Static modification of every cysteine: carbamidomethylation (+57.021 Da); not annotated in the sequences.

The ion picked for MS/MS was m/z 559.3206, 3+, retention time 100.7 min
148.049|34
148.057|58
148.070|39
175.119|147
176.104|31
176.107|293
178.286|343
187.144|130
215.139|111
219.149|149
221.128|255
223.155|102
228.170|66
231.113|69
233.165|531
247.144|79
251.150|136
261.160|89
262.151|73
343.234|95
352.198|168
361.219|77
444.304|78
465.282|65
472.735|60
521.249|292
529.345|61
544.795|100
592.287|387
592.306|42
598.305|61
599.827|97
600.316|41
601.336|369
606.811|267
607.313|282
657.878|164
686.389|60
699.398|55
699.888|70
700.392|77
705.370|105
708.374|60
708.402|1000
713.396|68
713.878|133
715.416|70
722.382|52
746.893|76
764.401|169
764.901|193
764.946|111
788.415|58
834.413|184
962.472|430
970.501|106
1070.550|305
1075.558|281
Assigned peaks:
y1: 175.12
a2: 233.17
b2: 261.16
y3: 444.30
y9(2+): 544.80
y10(2+): 601.34
y11(2+): 657.88
y12-H2O(2+): 699.40
y12-NH3(2+): 699.89
y12-NH3(2+) M+1: 700.39
y12(2+): 708.40
y13(2+): 764.95
Candidates, best first:
- FITIINNTLSDIRR, near certain, 99%
PTMs: none
Chemical formula: C74H126N22O22
Monoisotopic mass: 1674.9417 Da
Precursor error: -1.0 ppm
Cleavages seen: 7 of 13
Source protein: Dihydrolipoyllysine-residue acetyltransferase component of pyruvate dehydrogenase complex (aceF, P06959)
Location: 614-627
Protein's organism: Escherichia coli
Neutral mass: 1674.940 Da
Order not fixed by the main ion series: N6-D11, I12-R13

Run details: Sample origin: Escherichia coli. The sample: run type: fraction series; strain: K12; material: affinity pull-down eluate from cell lysate; genotype: SPA-tagged nusG; treatment: anti-FLAG pull-down, bait NusG; extract: sulfo-SDA crosslinked tryptic peptides, peptide size exclusion fraction; fraction: SEC fraction 10. Cleaved with trypsin. Acquired on Orbitrap Fusion Lumos.